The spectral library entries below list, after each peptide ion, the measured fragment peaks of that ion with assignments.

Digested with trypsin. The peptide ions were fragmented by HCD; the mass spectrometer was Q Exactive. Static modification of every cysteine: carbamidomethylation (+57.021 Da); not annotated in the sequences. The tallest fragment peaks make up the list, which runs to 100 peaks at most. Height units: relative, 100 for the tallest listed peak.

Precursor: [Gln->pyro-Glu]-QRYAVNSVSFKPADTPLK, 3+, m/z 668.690
147.113	23	y1
157.062	6	?
162.088	9	?
169.098	5	internal-PA
173.129	5	?
175.120	9	?
179.049	15	?
183.150	8	?
187.145	8	?
197.130	8	?
199.108	5	internal-TP
200.140	5	?
201.124	6	?
207.114	5	internal-YA-CO
213.033	10	?
215.139	10	?
220.076	5	?
223.108	5	?
229.120	6	?
235.108	4	internal-YA
242.284	4	?
243.109	5	b4-NH3(2+)
248.071	12	?
254.115	5	?
260.197	7	y2
268.142	7	b2
272.088	10	?
275.172	7	?
276.102	29	?
276.172	11	internal-FK
284.124	14	internal-PAD
296.108	9	?
339.243	4	y3-H2O
347.208	6	?
357.251	30	y3
359.030	12	?
361.028	15	?
363.099	14	?
371.206	5	y7(2+)
385.171	7	internal-PADT
392.692	12	b7-H2O(2+)
401.698	5	b7(2+)
402.201	7	?
404.215	4	?
412.223	6	internal-KPAD
414.182	5	b3-NH3
428.232	5	?
440.289	6	y4-H2O
458.298	34	y4
471.232	5	?
476.247	14	?
494.749	5	b9(2+)
502.241	8	b4
545.288	5	?
552.814	5	?
573.319	11	y5
589.334	19	?
595.316	6	?
601.312	15	b5
645.363	6	y12(2+)
702.420	23	?
715.354	22	b6
723.406	12	y7-H2O
728.364	5	?
741.417	100	y7
744.429	8	?
747.358	6	?
762.338	10	?
770.909	9	?
773.887	9	b14(2+)
774.389	17	a7
784.380	21	b7-H2O
786.397	11	?
802.384	37	b7
804.388	7	?
815.503	14	?
850.926	17	?
869.507	13	y8
873.460	21	a8
885.444	9	?
901.461	24	b8
902.547	20	?
903.538	14	?
939.509	6	?
960.478	6	?
961.515	8	?
970.481	14	b9-H2O
973.568	11	?
988.484	22	b9
1017.582	6	?
1037.551	7	?
1088.601	32	?
1091.588	5	?
1092.542	6	?
1103.605	20	y10
1107.573	28	?
1108.559	24	?
1135.553	36	b10
1152.583	9	?
1263.653	9	b11
Match probability: 99%